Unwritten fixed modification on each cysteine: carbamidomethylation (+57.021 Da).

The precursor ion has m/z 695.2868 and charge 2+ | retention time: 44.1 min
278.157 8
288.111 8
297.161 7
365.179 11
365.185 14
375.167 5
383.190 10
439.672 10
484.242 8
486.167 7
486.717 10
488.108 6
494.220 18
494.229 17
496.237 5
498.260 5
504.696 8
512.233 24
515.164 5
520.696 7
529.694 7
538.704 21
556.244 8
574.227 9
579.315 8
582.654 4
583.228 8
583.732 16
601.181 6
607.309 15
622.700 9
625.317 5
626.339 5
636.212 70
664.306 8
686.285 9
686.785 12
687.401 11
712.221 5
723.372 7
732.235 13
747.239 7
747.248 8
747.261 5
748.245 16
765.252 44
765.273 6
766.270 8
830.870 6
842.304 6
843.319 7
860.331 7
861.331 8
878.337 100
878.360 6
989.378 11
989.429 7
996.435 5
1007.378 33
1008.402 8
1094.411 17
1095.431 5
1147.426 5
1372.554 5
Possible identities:
* (pyro)-QLASELEY(ph)DMK [confident, 99%]
Error: +1.4 ppm
Backbone bonds with an ion: 6 of 10
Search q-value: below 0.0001
Residues the ladder does not order: Q1-L2, Y8-K11
Fragment ions:
365.19 b4-H2O
375.17 y3-H2O
383.19 b4
439.67 y6^2
484.24 a5
486.17 int(LEY(ph))
488.11 int(EY(ph)D)
494.23 b5-H2O
512.23 b5
538.70 y8-H2O^2
574.23 y9-H2O^2
583.23 y9^2
607.31 b6-H2O
625.32 b6
636.21 y4
686.29 precursor-H2O^2
686.79 precursor-H2O^2 iso1
747.24 y5-H2O
765.25 y5
860.33 y6-H2O
878.34 y6
1007.38 y7
1094.41 y8

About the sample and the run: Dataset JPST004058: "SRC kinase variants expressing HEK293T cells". The sample analysed here came from Homo sapiens. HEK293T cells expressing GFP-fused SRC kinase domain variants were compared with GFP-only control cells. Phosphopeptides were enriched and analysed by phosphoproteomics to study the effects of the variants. Protease for the digest: trypsin.